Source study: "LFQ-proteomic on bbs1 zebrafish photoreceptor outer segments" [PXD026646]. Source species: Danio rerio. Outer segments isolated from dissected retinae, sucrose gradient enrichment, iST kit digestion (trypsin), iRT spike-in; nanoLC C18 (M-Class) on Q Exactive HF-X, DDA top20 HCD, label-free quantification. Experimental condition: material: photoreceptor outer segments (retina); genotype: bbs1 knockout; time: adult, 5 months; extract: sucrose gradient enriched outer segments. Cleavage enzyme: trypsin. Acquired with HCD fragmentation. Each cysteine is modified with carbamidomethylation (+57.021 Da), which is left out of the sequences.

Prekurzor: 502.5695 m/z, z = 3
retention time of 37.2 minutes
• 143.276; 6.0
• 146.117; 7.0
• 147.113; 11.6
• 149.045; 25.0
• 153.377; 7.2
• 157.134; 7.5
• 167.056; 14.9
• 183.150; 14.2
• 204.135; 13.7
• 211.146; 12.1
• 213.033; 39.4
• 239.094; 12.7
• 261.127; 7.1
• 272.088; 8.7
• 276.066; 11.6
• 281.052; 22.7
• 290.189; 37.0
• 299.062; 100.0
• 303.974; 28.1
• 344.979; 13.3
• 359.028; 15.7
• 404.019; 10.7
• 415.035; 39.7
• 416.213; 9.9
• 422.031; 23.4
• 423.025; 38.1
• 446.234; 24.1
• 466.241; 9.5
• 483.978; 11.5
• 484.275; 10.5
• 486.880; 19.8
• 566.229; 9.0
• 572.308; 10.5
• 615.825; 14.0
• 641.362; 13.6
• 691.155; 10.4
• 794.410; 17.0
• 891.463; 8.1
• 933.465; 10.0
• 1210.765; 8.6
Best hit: DCSPIEYPKPDGK [fairly confident, 90%]
Molecular formula: C65H100N16O23S | Calculated monoisotopic mass: 1504.6868 Da | Precursor error: -0.1 ppm | Share of listed intensity explained: 13% | Protein's organism: Danio rerio | Precursor neutral mass: 1504.687 Da
Annotated peaks: 147.11 y(1) | 204.14 y(2) | 416.21 y(4) | 641.36 y(6) | 933.47 y(8) | 572.31 y(10)++ | 615.83 y(11)++ | 276.07 b(2)